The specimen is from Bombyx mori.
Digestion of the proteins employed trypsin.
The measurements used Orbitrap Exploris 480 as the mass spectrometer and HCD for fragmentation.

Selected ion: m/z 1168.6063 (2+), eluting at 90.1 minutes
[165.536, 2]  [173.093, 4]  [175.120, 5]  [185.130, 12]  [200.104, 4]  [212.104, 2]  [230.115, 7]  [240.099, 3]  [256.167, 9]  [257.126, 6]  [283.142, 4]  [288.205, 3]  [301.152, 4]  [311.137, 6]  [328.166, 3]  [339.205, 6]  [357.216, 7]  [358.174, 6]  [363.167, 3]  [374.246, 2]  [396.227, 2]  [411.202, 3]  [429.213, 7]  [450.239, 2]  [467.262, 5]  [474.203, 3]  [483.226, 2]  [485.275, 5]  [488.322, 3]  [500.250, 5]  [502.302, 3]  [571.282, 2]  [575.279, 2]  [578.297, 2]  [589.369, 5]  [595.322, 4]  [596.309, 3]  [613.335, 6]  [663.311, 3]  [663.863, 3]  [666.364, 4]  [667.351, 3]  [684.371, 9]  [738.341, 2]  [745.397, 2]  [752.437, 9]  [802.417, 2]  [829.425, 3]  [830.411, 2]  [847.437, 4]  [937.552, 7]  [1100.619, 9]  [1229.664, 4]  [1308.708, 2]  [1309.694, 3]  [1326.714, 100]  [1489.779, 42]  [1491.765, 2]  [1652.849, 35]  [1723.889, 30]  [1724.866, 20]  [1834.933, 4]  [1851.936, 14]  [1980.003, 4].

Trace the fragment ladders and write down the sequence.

With m/z 1168.6063 and charge 2+, the precursor has a neutral mass of 2335.198 Da.

Here is the y series, read from the C-terminus and starting from water plus a proton (19.018):
y1 175.120: +156.102 = R
y2 288.205: +113.085 = L/I
y4 488.322: +200.117 = tentatively L/I + S, or T + V, order unknown
y5 589.369: +101.047 = T
y6 752.437: +163.068 = Y
y7 937.552: +185.115 = K(+57.02)
y8 1100.619: +163.067 = Y
y9 1229.664: +129.045 = E
y10 1326.714: +97.050 = P
y11 1489.779: +163.065 = Y
y12 1652.849: +163.070 = Y
y13 1723.889: +71.040 = A
y14 1851.936: +128.047 = Q
y15 1980.003: +128.067 = Q
Last y ion to MH+: 356.20 = unidentified residues

Reading from the N-terminal end, the b series starts at a proton (1.007):
b2 185.130: +184.123 = tentatively A + L/I, order unknown
b3 256.167: +71.037 = A
b4 357.216: +101.049 = T
b5 485.275: +128.059 = Q
b6 613.335: +128.060 = Q
b7 684.371: +71.036 = A
b8 847.437: +163.066 = Y

Sequence with mass gaps: [184.123]ATQQAYYPEYK(+57.02)YT[200.117]LR. Any L could be I.

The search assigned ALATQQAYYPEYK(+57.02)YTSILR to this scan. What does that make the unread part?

Gap 184.123 -> AL (184.121)
Gap 200.117 -> SI (200.116)
Peptide mass: 2335.185 Da (calculated).

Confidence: 90%
Interpreted peaks: 173.093 is AT internal, 175.120 is y1, 185.130 is b2, 200.104 is QA internal, 212.104 is TQ-H2O internal, 230.115 is TQ internal, 256.167 is b3, 257.126 is QQ internal, 283.142 is ATQ-H2O internal, 288.205 is y2, 301.152 is ATQ internal, 328.166 is QQA internal, 339.205 is b4-H2O, 357.216 is b4, 358.174 is TQQ internal, 363.167 is QAY internal, 429.213 is ATQQ internal, 450.239 is K(+57.02)YT internal, 467.262 is b5-H2O, 485.275 is b5, 488.322 is y4, 589.369 is y5, 595.322 is b6-H2O, 596.309 is b6-NH3, 613.335 is b6, 663.863 is y10 2+, 666.364 is b7-H2O, 667.351 is b7-NH3, 684.371 is b7, 745.397 is y11 2+, 752.437 is y6, 829.425 is b8-H2O, 830.411 is b8-NH3, 847.437 is b8, 937.552 is y7, 1100.619 is y8, 1229.664 is y9, 1308.708 is y10-H2O, 1309.694 is y10-NH3, 1326.714 is y10, 1489.779 is y11, 1652.849 is y12, 1723.889 is y13, 1851.936 is y14, 1980.003 is y15